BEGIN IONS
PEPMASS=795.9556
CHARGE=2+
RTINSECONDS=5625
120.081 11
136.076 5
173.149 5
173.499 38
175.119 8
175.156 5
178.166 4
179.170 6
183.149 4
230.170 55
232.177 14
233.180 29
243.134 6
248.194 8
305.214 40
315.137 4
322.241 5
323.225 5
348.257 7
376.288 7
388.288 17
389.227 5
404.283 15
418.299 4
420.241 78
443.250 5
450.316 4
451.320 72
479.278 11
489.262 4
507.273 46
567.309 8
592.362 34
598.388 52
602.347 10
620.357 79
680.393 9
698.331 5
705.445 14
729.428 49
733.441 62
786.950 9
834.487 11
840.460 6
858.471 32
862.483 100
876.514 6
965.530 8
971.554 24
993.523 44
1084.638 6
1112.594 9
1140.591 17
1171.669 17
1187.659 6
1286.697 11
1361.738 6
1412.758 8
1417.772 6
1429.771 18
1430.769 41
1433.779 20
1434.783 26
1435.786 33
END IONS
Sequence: [TMTpro]-DSLLEMFK[TMTpro], almost certain, 99%
Calculated mass: 1589.8984 Da | Precursor mass error: -1.1 ppm | Intensity explained: 65% | Cleavages seen: 7 of 7 | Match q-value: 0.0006 | Protein: threonine--tRNA ligase (Tars3, A0A8I6AAW1) | Protein's organism: Rattus norvegicus | Observed mass: 1589.897 Da | Residues whose order the peaks leave open: none
Marked peaks:
451.32  y1
598.39  y2
729.43  y3
858.47  y4
971.55  y5
1084.64  y6
1171.67  y7
420.24  b1
507.27  b2
620.36  b3
733.44  b4
862.48  b5
993.52  b6
1140.59  b7
840.46  y4-H2O
489.26  b2-H2O
602.35  b3-H2O
479.28  a2
592.36  a3
705.45  a4
834.49  a5
965.53  a6
1112.59  a7
786.95  prec-H2O++
243.13  LE internal
443.25  SLLE internal
120.08  F immonium
305.21  whole tag

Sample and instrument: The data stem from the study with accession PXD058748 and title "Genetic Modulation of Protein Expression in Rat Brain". Sample origin: Rattus norvegicus. Recorded for this sample: material: whole brain. Protein digestion was performed with trypsin. Measured on Orbitrap Fusion (HCD).